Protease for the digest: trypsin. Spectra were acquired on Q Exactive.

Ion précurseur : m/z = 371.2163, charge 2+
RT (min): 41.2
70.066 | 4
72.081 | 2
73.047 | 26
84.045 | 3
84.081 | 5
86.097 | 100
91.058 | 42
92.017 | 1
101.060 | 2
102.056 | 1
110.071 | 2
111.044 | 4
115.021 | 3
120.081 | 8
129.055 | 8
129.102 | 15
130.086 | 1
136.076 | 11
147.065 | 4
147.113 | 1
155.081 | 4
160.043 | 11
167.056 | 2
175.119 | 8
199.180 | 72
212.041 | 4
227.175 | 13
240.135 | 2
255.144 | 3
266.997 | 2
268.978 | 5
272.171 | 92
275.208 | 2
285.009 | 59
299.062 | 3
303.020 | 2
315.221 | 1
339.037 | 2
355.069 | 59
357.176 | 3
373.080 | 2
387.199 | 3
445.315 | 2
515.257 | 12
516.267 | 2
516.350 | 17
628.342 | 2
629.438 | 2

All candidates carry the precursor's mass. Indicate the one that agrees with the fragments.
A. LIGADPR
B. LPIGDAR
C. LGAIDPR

The answer is A.

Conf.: very high
Fragment ions: L/I immonium at 86.097; y2+ at 272.171; a2+ at 199.180; b2+ at 227.175; y5+ at 515.257; y1+ at 175.119; P immonium at 70.066; y2-NH3+ at 255.144; int(IGAD) at 357.176; y3+ at 387.199; y6+ at 628.342